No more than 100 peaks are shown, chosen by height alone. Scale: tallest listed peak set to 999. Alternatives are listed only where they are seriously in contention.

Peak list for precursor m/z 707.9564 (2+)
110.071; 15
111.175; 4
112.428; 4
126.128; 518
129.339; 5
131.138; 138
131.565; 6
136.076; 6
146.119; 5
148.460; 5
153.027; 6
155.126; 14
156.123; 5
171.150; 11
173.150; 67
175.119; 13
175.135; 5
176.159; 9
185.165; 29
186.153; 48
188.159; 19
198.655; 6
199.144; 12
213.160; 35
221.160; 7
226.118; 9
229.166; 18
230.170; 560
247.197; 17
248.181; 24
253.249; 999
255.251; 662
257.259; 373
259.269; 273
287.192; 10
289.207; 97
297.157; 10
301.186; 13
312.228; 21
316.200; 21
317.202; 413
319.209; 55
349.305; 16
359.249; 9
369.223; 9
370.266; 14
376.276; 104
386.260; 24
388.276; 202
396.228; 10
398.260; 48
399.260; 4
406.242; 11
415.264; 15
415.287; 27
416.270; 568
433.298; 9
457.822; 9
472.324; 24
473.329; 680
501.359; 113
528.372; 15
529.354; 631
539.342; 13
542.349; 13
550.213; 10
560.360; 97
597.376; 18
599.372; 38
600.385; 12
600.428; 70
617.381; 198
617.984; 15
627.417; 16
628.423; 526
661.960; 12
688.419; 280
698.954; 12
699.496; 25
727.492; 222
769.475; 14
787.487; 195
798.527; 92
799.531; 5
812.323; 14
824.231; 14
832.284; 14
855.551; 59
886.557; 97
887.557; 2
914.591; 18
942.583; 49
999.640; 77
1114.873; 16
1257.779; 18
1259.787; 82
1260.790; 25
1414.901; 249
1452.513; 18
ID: [TMT6plex]-SVLVVAGSPK[TMT6plex]
Estimated confidence: medium, 75%
Close rivals: something else [very low, 25%]
Fragment annotation: 126.128 -> tag reporter, 131.138 -> tag reporter, 171.150 -> internal-VV-CO, 185.165 -> internal-VL-CO, 199.144 -> internal-VV, 213.160 -> internal-VL, 230.170 -> intact tag, 289.207 -> a1, 312.228 -> internal-VLV, 317.202 -> b1, 359.249 -> y1-NH3, 376.276 -> y1, 388.276 -> a2, 398.260 -> b2-H2O, 399.260 -> b2-H2O iso1, 416.270 -> b2, 473.329 -> y2, 501.359 -> a3, 529.354 -> b3, 542.349 -> y3-H2O, 560.360 -> y3, 599.372 -> y4-H2O, 600.428 -> a4, 617.381 -> y4, 628.423 -> b4, 688.419 -> y5, 698.954 -> p-H2O^2+, 699.496 -> a5, 727.492 -> b5, 769.475 -> y6-H2O, 787.487 -> y6, 798.527 -> b6, 799.531 -> b6 iso1, 855.551 -> b7, 886.557 -> y7, 887.557 -> y7 iso1, 914.591 -> a8, 942.583 -> b8, 999.640 -> y8, 1414.901 -> p

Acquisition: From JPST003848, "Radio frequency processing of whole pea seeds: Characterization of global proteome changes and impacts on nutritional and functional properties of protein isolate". The specimen is from Lathyrus oleraceus subsp. oleraceus. Digestion protease: trypsin. Instrument of acquisition: Q Exactive.